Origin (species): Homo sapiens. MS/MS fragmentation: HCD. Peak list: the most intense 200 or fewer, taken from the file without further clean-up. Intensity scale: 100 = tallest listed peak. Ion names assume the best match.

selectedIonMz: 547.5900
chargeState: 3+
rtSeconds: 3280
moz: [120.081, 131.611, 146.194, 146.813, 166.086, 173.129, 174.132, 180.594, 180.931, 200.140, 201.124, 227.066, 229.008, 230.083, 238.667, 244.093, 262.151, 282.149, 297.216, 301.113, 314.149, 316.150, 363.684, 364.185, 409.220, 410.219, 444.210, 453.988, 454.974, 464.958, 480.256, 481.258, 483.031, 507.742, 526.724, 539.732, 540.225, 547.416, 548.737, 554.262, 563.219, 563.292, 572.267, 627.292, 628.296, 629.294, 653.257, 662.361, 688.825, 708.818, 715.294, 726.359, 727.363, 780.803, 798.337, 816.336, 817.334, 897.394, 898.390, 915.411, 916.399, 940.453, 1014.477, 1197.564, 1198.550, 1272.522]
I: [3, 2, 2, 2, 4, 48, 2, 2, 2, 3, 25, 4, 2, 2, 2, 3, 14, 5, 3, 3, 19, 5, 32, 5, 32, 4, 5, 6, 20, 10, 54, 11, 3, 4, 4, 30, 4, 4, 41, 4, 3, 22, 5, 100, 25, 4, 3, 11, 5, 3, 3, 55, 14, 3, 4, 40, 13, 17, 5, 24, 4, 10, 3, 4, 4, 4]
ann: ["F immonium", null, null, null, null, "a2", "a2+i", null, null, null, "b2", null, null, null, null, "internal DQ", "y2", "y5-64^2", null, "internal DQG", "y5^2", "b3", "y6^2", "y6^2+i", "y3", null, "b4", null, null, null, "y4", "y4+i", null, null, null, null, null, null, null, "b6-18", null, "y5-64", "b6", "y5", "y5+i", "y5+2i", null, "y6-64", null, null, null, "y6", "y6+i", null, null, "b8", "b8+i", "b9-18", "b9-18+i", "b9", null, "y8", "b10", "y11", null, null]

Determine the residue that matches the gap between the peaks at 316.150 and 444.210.
It works out to 128.060, which fits glutamine (Q) (residue mass 128.059).

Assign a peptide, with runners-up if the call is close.
SIDQGAEDVVM[+15.9949]AFSR (prob. 0.99)

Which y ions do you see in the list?
y2, y3, y4, y5, y6, y8 and y11.

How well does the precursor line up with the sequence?
Error in ppm: -1.8 (calculated m/z 547.5910).

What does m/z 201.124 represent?
m/z 201.124 is b2: the first 2 residues (SI), charge 1+.

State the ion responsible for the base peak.
m/z 627.292 is labelled y5, which refers to the last 5 residues (MAFSR), charge 1+.